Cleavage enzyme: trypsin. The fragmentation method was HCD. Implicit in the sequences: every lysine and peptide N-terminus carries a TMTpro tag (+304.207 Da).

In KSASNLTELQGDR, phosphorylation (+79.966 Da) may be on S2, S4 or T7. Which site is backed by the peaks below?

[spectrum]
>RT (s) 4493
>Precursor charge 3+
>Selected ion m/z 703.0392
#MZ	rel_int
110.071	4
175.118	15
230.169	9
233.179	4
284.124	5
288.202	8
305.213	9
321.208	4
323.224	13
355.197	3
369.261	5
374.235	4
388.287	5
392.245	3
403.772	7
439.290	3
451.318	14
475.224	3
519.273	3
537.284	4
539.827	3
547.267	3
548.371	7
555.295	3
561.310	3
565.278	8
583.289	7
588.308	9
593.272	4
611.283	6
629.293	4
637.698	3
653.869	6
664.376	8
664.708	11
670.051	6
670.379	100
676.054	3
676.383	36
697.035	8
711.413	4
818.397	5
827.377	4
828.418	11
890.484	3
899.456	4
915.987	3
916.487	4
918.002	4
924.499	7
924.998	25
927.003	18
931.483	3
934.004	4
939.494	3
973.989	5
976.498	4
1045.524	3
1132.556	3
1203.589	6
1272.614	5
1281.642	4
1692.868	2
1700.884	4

The modification is located at S2, i.e. KS[Phospho]ASNLTELQGDR. The fragment evidence, y10 at 1132.556 and y11 at 1203.589, agrees with S2 but not with S4. When tested against y7 at 818.397, y9 at 1045.524 and y11 at 1203.589, the placement at S2 holds and the placement at T7 does not.

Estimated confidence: confident, 99%
Assignments:
- y1, 175.118
- y4, 475.224
- y5, 588.308
- y7, 818.397
- y8, 931.483
- y9, 1045.524
- y10, 1132.556
- y11, 1203.589
- b1++, 369.261
- y12-H3PO4, 1272.614
- b2-H3PO4++, 403.772
- b3-H3PO4++, 439.290
- b5-H3PO4++, 539.827
- b8-H3PO4++, 711.413
- b12-H3PO4++, 918.002
- prec-H3PO4+++, 670.379
- prec-H2O+++, 697.035
- whole tag, 305.213